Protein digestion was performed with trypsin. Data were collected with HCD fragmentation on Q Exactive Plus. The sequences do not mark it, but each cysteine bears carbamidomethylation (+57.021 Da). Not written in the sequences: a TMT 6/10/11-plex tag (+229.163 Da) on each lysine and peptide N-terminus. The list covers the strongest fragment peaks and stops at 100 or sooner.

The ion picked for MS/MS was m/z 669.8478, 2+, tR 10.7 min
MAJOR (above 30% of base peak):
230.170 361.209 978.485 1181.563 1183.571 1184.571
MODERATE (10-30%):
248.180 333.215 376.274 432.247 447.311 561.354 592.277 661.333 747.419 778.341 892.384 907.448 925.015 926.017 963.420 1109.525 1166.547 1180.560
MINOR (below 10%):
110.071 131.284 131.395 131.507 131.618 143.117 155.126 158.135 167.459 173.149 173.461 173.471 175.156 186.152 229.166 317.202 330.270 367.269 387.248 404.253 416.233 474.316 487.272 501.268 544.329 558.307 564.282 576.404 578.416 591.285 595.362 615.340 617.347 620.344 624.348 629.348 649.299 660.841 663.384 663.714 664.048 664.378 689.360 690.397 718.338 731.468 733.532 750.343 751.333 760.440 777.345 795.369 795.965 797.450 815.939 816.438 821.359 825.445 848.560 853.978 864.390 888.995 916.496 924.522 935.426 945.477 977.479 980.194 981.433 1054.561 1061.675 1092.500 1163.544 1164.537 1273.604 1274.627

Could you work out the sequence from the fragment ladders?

From precursor m/z 669.8478 and charge 2+, the neutral mass comes to 1337.681 Da.

With water plus a proton (19.018) as the starting point, the y ladder from the C-terminus reads:
y1 376.274: +357.256 = K(+229.16)
y2 447.311: +71.037 = A
y3 561.354: +114.043 = N
y4 690.397: +129.043 = E
y5 747.419: +57.022 = G
y6 907.448: +160.029 = C(+57.02)
y7 978.485: +71.037 = A
From the last y ion to the intact peptide (MH+): 360.20 = M with the terminal +229.16

b ladder as read from the N-terminus, with a proton (1.007) as the base:
b1 361.209: +360.202 = M with the terminal +229.16
b2 432.247: +71.038 = A
b3 592.277: +160.030 = C(+57.02)
b4 649.299: +57.022 = G
b5 778.341: +129.042 = E
b6 892.384: +114.043 = N
b7 963.420: +71.036 = A
Beyond the last b ion, up to the whole peptide (MH+, less water): 357.26 = K(+229.16)

The matched sequence, MACGENAK, has a theoretical mass of 1337.684 Da.

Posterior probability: 0.99
Peak labels: 230.170: tag ion, 978.485: y7, 361.209: b1, 907.448: y6, 747.419: y5, 376.274: y1, 432.247: b2, 778.341: b5, 892.384: b6, 661.333: precursor-NH3^2, 561.354: y3, 333.215: a1, 592.277: b3, 963.420: b7, 447.311: y2, 660.841: precursor-H2O^2, 750.343: a5, 690.397: y4, 564.282: a3, 649.299: b4, 404.253: a2, 935.426: a7, 864.390: a6, 544.329: y3-NH3